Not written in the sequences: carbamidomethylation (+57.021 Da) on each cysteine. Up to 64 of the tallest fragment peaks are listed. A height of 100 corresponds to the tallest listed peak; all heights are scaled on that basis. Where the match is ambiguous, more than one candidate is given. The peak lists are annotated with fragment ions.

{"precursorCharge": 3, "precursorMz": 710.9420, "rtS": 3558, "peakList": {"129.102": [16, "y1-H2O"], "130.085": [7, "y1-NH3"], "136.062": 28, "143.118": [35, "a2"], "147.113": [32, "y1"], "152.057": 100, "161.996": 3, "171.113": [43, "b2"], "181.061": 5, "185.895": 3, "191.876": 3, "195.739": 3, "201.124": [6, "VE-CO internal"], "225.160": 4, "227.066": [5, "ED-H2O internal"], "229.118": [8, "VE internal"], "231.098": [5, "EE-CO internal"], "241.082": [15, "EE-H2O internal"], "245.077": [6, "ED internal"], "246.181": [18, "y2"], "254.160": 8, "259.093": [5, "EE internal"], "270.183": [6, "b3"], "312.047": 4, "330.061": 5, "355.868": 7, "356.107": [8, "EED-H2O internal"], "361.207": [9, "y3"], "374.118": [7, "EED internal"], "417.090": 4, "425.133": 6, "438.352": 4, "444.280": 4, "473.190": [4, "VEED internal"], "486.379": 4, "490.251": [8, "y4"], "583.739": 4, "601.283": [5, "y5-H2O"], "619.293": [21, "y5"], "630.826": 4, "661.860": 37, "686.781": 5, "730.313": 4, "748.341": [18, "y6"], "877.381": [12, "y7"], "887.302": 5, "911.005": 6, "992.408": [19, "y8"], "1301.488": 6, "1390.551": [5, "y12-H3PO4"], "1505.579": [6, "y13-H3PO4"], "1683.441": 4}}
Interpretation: VAVEEDAES(ph)EDEEEEDVK
Confidence: confident
Modified residues: phosphorylation on S9; Chemical formula: C82H128N19O45P; Monoisotopic mass: 2129.8049 Da; Explained intensity: 55%; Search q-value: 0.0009; Organism: Homo sapiens

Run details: Sample species: Homo sapiens. The peptides come from proteins digested with trypsin. Data were collected on Q Exactive.